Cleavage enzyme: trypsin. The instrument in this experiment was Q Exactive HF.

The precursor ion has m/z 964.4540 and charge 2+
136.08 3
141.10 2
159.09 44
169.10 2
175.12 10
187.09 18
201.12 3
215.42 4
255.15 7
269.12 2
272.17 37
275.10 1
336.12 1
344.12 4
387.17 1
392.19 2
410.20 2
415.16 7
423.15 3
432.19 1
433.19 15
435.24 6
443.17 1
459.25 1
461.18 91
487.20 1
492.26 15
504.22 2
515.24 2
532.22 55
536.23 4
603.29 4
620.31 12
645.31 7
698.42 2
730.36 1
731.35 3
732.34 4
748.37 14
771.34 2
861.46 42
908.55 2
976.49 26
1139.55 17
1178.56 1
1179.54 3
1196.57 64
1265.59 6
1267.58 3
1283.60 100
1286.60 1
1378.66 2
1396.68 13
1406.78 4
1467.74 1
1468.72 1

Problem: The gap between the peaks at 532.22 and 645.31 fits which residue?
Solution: It works out to 113.09, which fits leucine or isoleucine (L/I) (residue mass 113.08).

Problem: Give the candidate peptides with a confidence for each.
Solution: (pyro)-QYWALSGYDLQQGYPR (0.99)

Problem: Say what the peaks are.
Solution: 136.08 = imm Y; 159.09 = imm W; 175.12 = y1; 201.12 = int(LS); 255.15 = y2-NH3; 272.17 = y2; 275.10 = b2; 336.12 = int(GYD); 423.15 = int(SGYD); 433.19 = a3; 435.24 = y3; 443.17 = b3-H2O; 461.18 = b3; 492.26 = y4; 504.22 = a4; 532.22 = b4; 603.29 = y5-NH3; 620.31 = y5; 645.31 = b5; 731.35 = y6-NH3; 732.34 = b6; 748.37 = y6; 771.34 = b7-H2O; 861.46 = y7; 976.49 = y8; 1139.55 = y9; 1178.56 = y10-H2O; 1179.54 = y10-NH3; 1196.57 = y10; 1265.59 = y11-H2O; 1283.60 = y11; 1378.66 = y12-H2O; 1396.68 = y12

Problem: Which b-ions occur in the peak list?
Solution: b2, b3, b4, b5 and b6.